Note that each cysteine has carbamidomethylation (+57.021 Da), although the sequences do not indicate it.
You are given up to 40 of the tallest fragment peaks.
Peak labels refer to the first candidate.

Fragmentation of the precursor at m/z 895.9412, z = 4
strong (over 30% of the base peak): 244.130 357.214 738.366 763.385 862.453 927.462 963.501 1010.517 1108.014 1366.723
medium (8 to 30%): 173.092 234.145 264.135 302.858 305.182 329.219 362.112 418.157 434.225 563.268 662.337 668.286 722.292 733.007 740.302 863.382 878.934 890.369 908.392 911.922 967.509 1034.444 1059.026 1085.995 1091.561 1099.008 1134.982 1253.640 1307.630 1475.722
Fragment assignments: 234.145: y2+ +SK, 305.182: y3+ +A, 434.225: y4+ +E, 563.268: y5+ +E, 662.337: y6+ +V, 763.385: y7+ +T, 862.453: y8+ +V, 963.501: y9+ +T, 1091.561: y10+ +Q, 1307.630: y12+ +SE, 1475.722: y14+ +PA, 738.366: y14++, 878.934: y17++ +PPS, 927.462: y18++ +P, 1108.014: y21++ +PPS(ph), 173.092: b2+ +TA, 244.130: b3+ +A, 357.214: b4+ +L, 967.509: b10+, 1253.640: b13+ +TAN, 1366.723: b14+ +L, 1059.026: y21-H3PO4++, 1099.008: y21-H2O++, 329.219: a4+, 362.112: PPS(ph) internal
Likeliest peptide: TAALPLAAEETANLPPS(ph)PPPSPASEQTVTVEEASK (secure)
Molecular formula: C152H247N38O59P
Theoretical neutral mass: 3579.7233 Da
Cleavages seen: 19 of 34
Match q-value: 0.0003
Protein's organism: Homo sapiens
Measured neutral mass: 3579.736 Da

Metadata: Species of origin: Homo sapiens. Sample conditions: material: brain tissue, entorhinal cortex; clinical group: Alzheimer's disease (Braak stage III-IV); extract: Fe(III)-IMAC phosphopeptide enrichment. Enzymatic digestion was performed using trypsin. Measured on Q Exactive HF (HCD).